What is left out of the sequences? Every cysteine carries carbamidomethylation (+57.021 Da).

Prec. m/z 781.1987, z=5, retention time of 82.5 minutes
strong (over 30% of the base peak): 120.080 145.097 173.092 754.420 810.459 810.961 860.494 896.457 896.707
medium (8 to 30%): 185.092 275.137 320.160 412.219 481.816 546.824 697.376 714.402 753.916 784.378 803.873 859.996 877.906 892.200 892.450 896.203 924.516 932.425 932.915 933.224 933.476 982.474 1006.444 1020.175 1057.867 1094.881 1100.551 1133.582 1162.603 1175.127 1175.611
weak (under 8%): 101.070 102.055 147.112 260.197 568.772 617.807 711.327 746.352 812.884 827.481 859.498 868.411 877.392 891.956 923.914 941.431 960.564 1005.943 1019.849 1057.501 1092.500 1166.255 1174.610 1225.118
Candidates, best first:
1. TAFPSVQINTEEHVDAADQEVILWDHKIPEDILK picked at isotope +1 | possible
2. TAFPSVQIN[+0.9840]TEEHVDAADQEVILWDHKIPEDILK | unlikely
3. TAFPSVQ[+0.9840]INTEEHVDAADQEVILWDHKIPEDILK | unlikely
Protein match: Golgi-resident adenosine 3',5'-bisphosphate 3'-phosphatase (BPNT2, Q9NX62); Taxon: Homo sapiens; Measured neutral mass: 3900.957 Da (M+1 peak)
Ion assignments, assuming the first: 120.080 [Imm-F], 810.961 [y13++ isotope], 860.494 [y14++ isotope], 173.092 [b2], 810.459 [y13++], 754.420 [y12++ isotope], 145.097 [a2], 859.996 [y14++], 753.916 [y12++], 714.402 [y6], 320.160 [b3], 697.376 [y11++], 1020.175 [y26+++ isotope], 924.516 [y15++], 546.824 [y9++], 412.219 [int(PSVQ)], 1174.610 [y20++], 102.055 [Imm-E], 1019.849 [y26+++], 827.481 [y7], 147.112 [y1], 101.070 [Imm-Q], 260.197 [y2]

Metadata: Sample: Homo sapiens. Proteins were digested with trypsin. Fragmentation technique: HCD.